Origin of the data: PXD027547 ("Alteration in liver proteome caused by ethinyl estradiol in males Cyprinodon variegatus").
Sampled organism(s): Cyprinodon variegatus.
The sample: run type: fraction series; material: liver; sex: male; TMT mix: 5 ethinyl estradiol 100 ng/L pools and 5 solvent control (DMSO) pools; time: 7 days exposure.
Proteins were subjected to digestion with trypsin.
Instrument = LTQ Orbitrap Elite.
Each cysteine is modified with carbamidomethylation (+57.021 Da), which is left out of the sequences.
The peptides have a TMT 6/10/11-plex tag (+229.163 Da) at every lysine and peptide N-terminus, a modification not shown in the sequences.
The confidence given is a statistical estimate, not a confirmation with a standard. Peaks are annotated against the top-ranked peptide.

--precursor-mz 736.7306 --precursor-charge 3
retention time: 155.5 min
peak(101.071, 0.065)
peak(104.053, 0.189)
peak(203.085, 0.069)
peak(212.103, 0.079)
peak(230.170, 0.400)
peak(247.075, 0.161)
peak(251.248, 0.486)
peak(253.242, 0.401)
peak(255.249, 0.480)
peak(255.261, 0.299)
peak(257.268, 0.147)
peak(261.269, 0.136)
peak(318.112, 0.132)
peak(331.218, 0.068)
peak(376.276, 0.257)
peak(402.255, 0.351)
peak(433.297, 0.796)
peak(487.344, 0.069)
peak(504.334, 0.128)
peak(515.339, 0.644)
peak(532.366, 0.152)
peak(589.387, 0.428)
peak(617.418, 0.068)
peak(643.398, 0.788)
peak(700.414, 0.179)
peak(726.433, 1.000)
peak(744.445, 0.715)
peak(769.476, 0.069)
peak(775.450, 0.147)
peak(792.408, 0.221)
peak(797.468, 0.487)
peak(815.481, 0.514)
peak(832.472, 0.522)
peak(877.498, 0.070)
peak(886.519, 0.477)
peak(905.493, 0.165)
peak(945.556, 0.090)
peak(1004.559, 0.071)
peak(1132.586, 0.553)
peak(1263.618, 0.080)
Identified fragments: y1 +K 376.276, y2 +G 433.297, y3 +V 532.366, y4 +G 589.387, y6 +GE 775.450, y7 +G 832.472, y8 +L 945.556, b1 +T 331.218, b2 +A 402.255, b3 +I 515.339, b4 +Q 643.398, b5 +T 744.445, b6 +A 815.481, b7 +A 886.519, b9 +MD 1132.586, b10 +M 1263.618, y5-H2O 700.414, b5-H2O 726.433, b6-H2O 797.468, a3 487.344, internal AM 203.085, internal MD 247.075, internal AMD 318.112, imm(Q) 101.071, imm(M) 104.053, tag ion 230.170
Matches:
- TAIQTAAMDMLGGEGVGK: very strong, 99%
Mods: only the fixed ones
Calculated monoisotopic mass: 2207.1696 Da
Error: +0.2 ppm
Share of listed intensity explained: 77%
Bond coverage: 15 of 17
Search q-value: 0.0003
Order taken from the database: M8-D9, G13-E14